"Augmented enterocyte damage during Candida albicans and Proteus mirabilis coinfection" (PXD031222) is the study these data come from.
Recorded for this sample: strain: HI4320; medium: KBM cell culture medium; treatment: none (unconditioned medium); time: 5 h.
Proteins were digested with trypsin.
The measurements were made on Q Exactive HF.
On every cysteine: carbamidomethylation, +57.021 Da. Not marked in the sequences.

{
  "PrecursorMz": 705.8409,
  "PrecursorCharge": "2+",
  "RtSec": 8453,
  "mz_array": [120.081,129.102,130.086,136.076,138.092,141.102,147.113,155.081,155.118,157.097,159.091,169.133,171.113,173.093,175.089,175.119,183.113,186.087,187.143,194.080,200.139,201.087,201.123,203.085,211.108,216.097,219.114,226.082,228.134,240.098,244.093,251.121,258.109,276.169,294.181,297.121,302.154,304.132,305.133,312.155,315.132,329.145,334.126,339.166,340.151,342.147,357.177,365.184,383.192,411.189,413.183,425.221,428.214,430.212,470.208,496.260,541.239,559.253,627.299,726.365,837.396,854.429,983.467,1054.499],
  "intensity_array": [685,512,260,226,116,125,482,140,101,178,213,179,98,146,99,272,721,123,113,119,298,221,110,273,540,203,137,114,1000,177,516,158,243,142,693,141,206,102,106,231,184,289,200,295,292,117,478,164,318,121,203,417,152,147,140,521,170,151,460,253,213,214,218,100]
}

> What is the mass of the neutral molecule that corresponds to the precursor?
The calculation (m/z − 1.00728) × 2 returns 1409.667 Da.

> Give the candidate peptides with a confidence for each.
LNEAEQVMAMFK [0.99]

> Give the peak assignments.
Imm-F	120.081
y1-H2O	129.102
y1-NH3	130.086
y1	147.113
int. EA-CO	173.093
int. MA-CO	175.089
a2	200.139
int. EA	201.087
int. MA	203.085
b2-NH3	211.108
int. NE-CO	216.097
int. NE-H2O	226.082
b2	228.134
int. EQ-H2O	240.098
int. NE	244.093
int. EQ	258.109
y2-H2O	276.169
y2	294.181
int. NEA-H2O	297.121
int. VMA	302.154
int. NEA	315.132
int. AEQ	329.145
int. MAM	334.126
b3-H2O	339.166
b3-NH3	340.151
b3	357.177
b4-NH3	411.189
y3	425.221
b4	428.214
int. QVMA	430.212
y4	496.260
y5	627.299
y6	726.365
y7-NH3	837.396
y7	854.429
y8	983.467
y9	1054.499

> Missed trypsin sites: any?
None were missed.

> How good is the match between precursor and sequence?
Calc. m/z 705.8414, error -0.8 ppm.